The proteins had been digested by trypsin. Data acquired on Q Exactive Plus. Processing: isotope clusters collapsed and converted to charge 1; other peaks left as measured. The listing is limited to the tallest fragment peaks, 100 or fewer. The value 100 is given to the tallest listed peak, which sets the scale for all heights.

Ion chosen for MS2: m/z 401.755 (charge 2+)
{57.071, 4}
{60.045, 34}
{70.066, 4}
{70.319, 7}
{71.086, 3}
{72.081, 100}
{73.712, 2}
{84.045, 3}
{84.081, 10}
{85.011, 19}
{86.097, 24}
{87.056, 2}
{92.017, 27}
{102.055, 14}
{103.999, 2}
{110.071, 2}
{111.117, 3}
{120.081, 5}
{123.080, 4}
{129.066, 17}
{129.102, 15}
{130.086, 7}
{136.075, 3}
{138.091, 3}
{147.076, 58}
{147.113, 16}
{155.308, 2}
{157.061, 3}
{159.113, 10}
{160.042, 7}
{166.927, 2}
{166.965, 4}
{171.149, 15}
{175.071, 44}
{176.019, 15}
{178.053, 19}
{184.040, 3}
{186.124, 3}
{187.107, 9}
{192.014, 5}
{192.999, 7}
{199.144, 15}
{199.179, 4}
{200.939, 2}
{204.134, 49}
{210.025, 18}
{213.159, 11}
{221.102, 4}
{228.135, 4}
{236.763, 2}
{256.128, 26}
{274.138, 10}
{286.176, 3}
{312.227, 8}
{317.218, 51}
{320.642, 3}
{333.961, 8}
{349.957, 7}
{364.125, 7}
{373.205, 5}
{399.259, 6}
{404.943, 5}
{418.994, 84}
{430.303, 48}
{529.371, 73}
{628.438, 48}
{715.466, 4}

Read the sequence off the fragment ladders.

The 2+ precursor at m/z 401.755 corresponds to a neutral mass of 801.495 Da.

Starting from water plus a proton (19.018), the y series reads from the C-terminus:
y1 147.113: +128.095 = K
y2 204.134: +57.021 = G
y3 317.218: +113.084 = L/I
y4 430.303: +113.085 = L/I
y5 529.371: +99.068 = V
y6 628.438: +99.067 = V
y7 715.466: +87.028 = S
From the final y ion to the full peptide (MH+): 87.04 = S

b ladder (N-terminus first), start = proton (1.007):
b2 175.071: +174.064 = possibly A + C, or S + S
b3 274.138: +99.067 = V
b4 373.205: +99.067 = V

Matched peptide: SSVVLIGK. Calculated mass: 801.496 Da. Note that the steps do not separate L from I.

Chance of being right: 0.99
Peak annotations: 60.05 is a1, 72.08 is immonium V, 84.08 is immonium K-NH3, 86.10 is immonium L/I, 129.10 is y1-H2O, 130.09 is y1-NH3, 147.08 is a2, 147.11 is y1, 157.06 is b2-H2O, 171.15 is int(VV-CO), 175.07 is b2, 186.12 is y2-H2O, 187.11 is y2-NH3, 199.14 is int(VV), 204.13 is y2, 213.16 is int(VL), 256.13 is b3-H2O, 274.14 is b3, 286.18 is int(SVV), 312.23 is int(VVL), 317.22 is y3, 373.21 is b4, 399.26 is int(SVVL), 430.30 is y4, 529.37 is y5, 628.44 is y6, 715.47 is y7